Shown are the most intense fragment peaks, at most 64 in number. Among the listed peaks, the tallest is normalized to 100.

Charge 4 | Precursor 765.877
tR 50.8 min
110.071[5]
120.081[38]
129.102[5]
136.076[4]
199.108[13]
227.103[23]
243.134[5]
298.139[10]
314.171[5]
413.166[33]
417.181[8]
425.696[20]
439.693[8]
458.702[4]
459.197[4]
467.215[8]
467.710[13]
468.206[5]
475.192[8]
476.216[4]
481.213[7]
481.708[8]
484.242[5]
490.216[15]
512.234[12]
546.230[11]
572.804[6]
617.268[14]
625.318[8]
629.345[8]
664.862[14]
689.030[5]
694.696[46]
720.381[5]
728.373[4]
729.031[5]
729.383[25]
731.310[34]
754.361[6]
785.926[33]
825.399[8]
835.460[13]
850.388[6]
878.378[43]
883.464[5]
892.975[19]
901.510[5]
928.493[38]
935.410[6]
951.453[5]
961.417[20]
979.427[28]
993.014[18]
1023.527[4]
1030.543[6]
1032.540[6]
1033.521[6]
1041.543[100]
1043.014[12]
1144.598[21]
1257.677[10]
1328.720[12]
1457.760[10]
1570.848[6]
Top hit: SSYHAANFTPEADVLEAINEDLRKAGEL [secure]
Mods: none; Chemical formula: C133H206N36O47; Explained intensity: 85%; Backbone bonds with an ion: 17 of 27; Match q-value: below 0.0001; Protein match: Lipoyl synthase (lipA, B2UR33)
Annotated peaks: 1041.543 -> y19(2+), 694.696 -> y19(3+), 878.378 -> b8, 928.493 -> y17(2+), 120.081 -> Imm-F, 731.310 -> b7, 785.926 -> y14(2+), 413.166 -> internal PEAD, 979.427 -> b9, 729.383 -> y13(2+), 227.103 -> internal PE, 1144.598 -> y10, 961.417 -> b9-18, 892.975 -> y16(2+), 993.014 -> y18(2+), 490.216 -> b9(2+), 617.268 -> b6, 664.862 -> y12(2+), 835.460 -> y15(2+), 199.108 -> internal TP, 1328.720 -> y12, 512.234 -> internal PEADV, 546.230 -> b5, 1457.760 -> y13, 298.139 -> internal PEA, 1257.677 -> y11, 481.708 -> b9-17(2+), 629.345 -> y11(2+), 439.693 -> b8(2+), 475.192 -> b4, 625.318 -> internal PEADVL, 481.213 -> b9-18(2+), 1032.540 -> y19-18(2+), 572.804 -> y10(2+), 850.388 -> a8, 1030.543 -> y9, 1570.848 -> y14, 720.381 -> y13-18(2+), 901.510 -> y8, 110.071 -> Imm-H, 243.134 -> y2-18, 314.171 -> internal LEA, 728.373 -> y20(3+), 136.076 -> Imm-Y, 459.197 -> internal SYHA

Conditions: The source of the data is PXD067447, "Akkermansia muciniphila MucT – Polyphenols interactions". The sample material stems from Akkermansia muciniphila ATCC BAA-835. Sample conditions: strain: MucT (ATCC BAA-835); material: cells; medium: basal medium; treatment: vehicle control; time: 21 h. The peptides come from proteins digested with trypsin. Instrument used: Orbitrap Exploris 480. Fragmentation used: HCD.